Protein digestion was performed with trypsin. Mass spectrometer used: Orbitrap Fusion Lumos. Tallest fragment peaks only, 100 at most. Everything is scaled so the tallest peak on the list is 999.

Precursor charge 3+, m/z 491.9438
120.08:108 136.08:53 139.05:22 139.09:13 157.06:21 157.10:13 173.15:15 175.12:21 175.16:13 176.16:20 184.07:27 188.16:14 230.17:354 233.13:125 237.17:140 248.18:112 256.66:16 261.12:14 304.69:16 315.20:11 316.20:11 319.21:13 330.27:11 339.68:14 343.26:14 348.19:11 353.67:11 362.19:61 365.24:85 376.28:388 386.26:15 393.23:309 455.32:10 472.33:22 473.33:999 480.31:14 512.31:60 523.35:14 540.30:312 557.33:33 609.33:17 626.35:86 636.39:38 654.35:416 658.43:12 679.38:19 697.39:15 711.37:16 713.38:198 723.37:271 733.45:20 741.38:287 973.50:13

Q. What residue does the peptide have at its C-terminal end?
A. Lysine, written K.

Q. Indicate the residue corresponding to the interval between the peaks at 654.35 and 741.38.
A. With a residue mass of 87.03, serine (S) matches the gap of 87.03.

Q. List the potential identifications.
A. [TMT6plex]-YFNSPYPK[TMT6plex]
Estimated probability: 99%
Could also be: n/a

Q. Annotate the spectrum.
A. 120.08: immonium F, 136.08: immonium Y, 230.17: intact tag, 233.13: internal PY-CO, 237.17: y2++, 261.12: internal PY, 365.24: a1, 376.28: y1, 393.23: b1, 455.32: y2-H2O, 473.33: y2, 512.31: a2, 540.30: b2, 626.35: a3, 636.39: y3, 654.35: b3, 713.38: a4, 723.37: b4-H2O, 733.45: y4, 741.38: b4

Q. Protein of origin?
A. Myelin-associated glycoprotein (Mag, P20917), residues 60 to 67.

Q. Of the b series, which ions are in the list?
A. b1, b2, b3 and b4.

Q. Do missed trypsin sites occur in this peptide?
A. None present.

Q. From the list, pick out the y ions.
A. y1, y2, y3 and y4.